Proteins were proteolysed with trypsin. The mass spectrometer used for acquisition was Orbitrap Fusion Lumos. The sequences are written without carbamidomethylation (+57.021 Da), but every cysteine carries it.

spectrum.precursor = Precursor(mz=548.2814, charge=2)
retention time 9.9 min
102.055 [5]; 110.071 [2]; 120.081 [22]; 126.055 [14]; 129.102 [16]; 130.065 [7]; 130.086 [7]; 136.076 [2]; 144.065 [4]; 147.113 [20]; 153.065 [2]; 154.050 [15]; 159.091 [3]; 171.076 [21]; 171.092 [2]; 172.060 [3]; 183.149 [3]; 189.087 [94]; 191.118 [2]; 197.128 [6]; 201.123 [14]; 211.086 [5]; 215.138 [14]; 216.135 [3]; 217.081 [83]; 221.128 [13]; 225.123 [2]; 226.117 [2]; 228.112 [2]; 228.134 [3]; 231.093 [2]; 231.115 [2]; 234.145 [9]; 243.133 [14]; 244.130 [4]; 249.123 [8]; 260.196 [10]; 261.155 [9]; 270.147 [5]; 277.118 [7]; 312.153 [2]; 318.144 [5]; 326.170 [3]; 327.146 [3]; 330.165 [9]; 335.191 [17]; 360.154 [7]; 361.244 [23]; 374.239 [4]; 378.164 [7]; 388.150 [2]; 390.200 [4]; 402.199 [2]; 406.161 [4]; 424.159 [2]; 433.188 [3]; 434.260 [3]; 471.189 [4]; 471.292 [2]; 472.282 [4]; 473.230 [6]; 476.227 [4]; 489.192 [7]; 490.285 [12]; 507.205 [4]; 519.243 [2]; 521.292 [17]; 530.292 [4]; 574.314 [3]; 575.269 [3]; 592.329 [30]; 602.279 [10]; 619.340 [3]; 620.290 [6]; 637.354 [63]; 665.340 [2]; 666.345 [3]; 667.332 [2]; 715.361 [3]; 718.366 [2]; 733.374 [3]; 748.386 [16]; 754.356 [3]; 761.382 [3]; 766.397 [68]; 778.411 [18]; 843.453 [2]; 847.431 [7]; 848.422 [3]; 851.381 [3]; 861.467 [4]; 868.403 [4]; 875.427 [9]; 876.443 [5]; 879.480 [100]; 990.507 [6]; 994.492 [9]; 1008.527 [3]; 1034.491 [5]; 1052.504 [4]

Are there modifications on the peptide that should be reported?
Negative.

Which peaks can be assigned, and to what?
879.480 y7 | 189.087 a2 | 217.081 b2 | 766.397 y6 | 637.354 y5 | 361.244 y3 | 120.081 immonium F | 147.113 y1 | 129.102 y1-H2O | 748.386 y6-H2O | 215.138 internal TL | 243.133 internal EL | 490.285 y4 | 260.196 y2 | 330.165 b3 | 249.123 internal EF-CO | 378.164 internal FET | 130.086 y1-NH3 | 277.118 internal EF | 360.154 internal FET-H2O | 990.507 y8-H2O | 197.128 internal TL-H2O | 102.055 immonium E | 507.205 internal EFET | 406.161 internal EFE | 861.467 y7-H2O | 390.200 internal LEF | 1008.527 y8 | 619.340 y5-H2O | 312.153 b3-H2O | 519.243 internal ELEF | 388.150 internal EFE-H2O | 225.123 internal EL-H2O

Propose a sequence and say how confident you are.
1. SELEFETLK (0.99)

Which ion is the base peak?
Identity of m/z 879.480: y7 - the last 7 residues (LEFETLK), charge 1+.

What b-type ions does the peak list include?
b2 and b3.